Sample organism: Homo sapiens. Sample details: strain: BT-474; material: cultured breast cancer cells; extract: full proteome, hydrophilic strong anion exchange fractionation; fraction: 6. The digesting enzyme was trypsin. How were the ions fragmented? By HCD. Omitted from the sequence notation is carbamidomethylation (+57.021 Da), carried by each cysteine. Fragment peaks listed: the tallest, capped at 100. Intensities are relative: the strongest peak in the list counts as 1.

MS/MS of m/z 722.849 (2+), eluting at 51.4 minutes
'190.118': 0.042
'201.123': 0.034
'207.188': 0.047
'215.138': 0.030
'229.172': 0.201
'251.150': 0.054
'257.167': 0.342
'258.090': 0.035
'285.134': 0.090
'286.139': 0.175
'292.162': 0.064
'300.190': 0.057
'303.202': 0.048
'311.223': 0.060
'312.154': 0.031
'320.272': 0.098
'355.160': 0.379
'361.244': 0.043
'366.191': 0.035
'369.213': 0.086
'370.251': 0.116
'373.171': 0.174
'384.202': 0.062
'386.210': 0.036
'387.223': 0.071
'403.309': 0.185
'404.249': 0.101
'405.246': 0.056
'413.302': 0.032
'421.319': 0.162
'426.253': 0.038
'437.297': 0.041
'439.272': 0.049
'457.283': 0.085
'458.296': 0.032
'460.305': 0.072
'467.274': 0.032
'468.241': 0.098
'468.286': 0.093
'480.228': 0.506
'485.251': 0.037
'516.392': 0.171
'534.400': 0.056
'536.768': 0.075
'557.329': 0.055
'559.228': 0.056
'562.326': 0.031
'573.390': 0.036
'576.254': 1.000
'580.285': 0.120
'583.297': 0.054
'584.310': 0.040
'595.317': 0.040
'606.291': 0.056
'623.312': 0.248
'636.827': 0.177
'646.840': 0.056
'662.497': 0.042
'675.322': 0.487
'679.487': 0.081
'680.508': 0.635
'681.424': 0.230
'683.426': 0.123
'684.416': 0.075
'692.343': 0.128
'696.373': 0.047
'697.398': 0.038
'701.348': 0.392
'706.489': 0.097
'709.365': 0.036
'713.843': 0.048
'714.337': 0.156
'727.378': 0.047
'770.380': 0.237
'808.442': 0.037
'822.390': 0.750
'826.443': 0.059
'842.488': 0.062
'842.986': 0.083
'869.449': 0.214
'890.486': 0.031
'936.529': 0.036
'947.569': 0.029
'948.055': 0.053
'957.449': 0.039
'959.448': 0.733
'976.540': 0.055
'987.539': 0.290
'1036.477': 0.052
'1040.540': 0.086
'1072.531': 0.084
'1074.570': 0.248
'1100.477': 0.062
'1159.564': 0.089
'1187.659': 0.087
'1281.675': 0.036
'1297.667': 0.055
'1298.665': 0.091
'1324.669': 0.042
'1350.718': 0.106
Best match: [+43.0058]-ELSIHFVPGSCR 0.99
Modifications: carbamylation on the N-terminus
Calculated mass: 1443.6929 Da
Matched intensity: 48%
Backbone bonds with an ion: 7 of 11
Taxon: Homo sapiens
Stretches of unproven order: P8-R12
Ion assignments: 201.123 [internal-LS], 251.150 [internal-IH], 285.134 [internal-HF], 286.139 [b2], 355.160 [b3-H2O], 373.171 [b3], 384.202 [internal-HFV], 468.241 [b4-H2O], 480.228 [y8++], 485.251 [internal-SIHF], 536.768 [y9++], 559.228 [y5-NH3], 576.254 [y5], 580.285 [y10++], 595.317 [a5], 623.312 [b5], 636.827 [y11++], 675.322 [y6], 713.843 [precursor-H2O++], 714.337 [precursor-NH3++], 770.380 [b6], 822.390 [y7], 869.449 [b7], 959.448 [y8], 1072.531 [y9], 1159.564 [y10]